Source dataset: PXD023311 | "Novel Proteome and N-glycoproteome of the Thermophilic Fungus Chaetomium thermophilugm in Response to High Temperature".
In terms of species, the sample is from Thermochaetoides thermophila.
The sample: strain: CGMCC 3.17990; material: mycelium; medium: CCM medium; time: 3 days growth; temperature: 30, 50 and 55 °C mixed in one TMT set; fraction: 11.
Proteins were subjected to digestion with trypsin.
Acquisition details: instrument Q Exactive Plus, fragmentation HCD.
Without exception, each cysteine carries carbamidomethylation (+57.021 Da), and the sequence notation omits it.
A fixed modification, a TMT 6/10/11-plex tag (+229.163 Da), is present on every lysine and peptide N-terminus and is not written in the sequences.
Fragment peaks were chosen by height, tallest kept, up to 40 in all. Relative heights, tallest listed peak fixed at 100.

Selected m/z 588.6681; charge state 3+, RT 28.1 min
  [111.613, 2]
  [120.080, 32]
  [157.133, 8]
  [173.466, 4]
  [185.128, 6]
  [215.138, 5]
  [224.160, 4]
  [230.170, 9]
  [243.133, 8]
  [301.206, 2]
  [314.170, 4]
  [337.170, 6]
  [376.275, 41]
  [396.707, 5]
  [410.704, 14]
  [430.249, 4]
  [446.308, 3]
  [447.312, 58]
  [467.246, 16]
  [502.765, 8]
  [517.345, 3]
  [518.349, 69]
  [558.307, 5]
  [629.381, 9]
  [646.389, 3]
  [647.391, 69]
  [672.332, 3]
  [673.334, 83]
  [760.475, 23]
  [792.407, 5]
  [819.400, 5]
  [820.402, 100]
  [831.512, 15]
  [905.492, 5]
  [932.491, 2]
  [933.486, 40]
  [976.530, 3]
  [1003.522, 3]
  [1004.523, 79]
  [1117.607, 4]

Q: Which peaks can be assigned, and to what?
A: {"Imm-F": 120.08, "internal LA-28": 157.13, "internal LA": 185.13, "internal IE-28": 215.14, "y2^2": 224.16, "tag ion": 230.17, "internal IE": 243.13, "b1": 301.21, "internal AIE": 314.17, "y1": 376.28, "b2": 430.25, "y2": 447.31, "y3": 518.35, "b3": 558.31, "y4-18": 629.38, "y4": 647.39, "b4": 673.33, "y5": 760.48, "a5": 792.41, "b5": 820.40, "y6": 831.51, "a6": 905.49, "b6": 933.49, "a7": 976.53, "b7": 1004.52, "b8": 1117.61}

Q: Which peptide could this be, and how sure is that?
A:
  AEQDFLAIEAAK: very strong

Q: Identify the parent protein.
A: Peptidase M20 dimerisation domain-containing protein (CTHT_0031810, G0S4V5, Chaetomium thermophilum), residues 387 to 398.